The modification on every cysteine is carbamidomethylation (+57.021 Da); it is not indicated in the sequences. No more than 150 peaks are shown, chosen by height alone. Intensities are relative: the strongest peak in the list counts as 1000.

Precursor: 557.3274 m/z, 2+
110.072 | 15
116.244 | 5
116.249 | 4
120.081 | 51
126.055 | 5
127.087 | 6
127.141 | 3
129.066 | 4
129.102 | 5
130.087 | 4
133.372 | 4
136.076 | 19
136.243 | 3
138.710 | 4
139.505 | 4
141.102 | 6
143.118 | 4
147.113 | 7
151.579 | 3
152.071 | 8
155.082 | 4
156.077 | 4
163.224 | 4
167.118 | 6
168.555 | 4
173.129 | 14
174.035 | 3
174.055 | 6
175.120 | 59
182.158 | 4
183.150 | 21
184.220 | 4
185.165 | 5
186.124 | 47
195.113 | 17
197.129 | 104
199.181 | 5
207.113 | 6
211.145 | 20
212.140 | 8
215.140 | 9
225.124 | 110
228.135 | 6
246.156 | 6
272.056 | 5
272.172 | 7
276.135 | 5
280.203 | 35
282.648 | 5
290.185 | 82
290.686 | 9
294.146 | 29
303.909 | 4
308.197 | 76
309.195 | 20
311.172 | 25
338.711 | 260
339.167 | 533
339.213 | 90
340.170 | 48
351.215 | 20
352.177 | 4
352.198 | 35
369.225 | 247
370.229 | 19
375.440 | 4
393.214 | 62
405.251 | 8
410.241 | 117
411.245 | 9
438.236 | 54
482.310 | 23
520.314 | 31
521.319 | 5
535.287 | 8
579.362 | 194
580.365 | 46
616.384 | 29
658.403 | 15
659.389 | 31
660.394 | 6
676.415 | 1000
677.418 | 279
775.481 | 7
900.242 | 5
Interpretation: [Gln->pyro-Glu]-QLNVPPLPPR [confident, 99%]
Modified residues: cyclisation to pyroglutamate on the N-terminus
Chemical formula: C52H84N14O13
Share of listed intensity explained: 87%
Protein: Proline-rich protein 27 (PRR27, Q6MZM9)
Measured neutral mass: 1112.640 Da
Order not shown by the fragments: Q1-L2
Peak labels:
ion	m/z
int PP-28	167.118
y(1)	175.120
int PL-28	183.150
int PP	195.113
a(2)	197.129
b(2)-18	207.113
int PL	211.145
b(2)	225.124
int LN	228.135
y(2)	272.172
y(5)^2+	290.185
y(5)^2+ iso1	290.686
int PPL	308.197
a(3)	311.172
y(6)^2+	338.711
b(3)	339.167
y(6)^2+ iso1	339.213
b(3) iso1	340.170
y(3)-18	351.215
y(3)-17	352.198
y(3)	369.225
y(3) iso1	370.229
int PPLP	405.251
a(4)	410.241
a(4) iso1	411.245
b(4)	438.236
y(4)	482.310
b(5)	535.287
y(5)	579.362
y(5) iso1	580.365
y(6)-17	659.389
y(6)-17 iso1	660.394
y(6)	676.415
y(6) iso1	677.418
y(7)	775.481

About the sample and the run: The sample was prepared from Homo sapiens. Sample conditions: material: stimulated saliva; extract: LysC and trypsin digest; method: nano-LC C18 reversed phase, Q Exactive HF, top12 DDA HCD. Ions fragmented via HCD.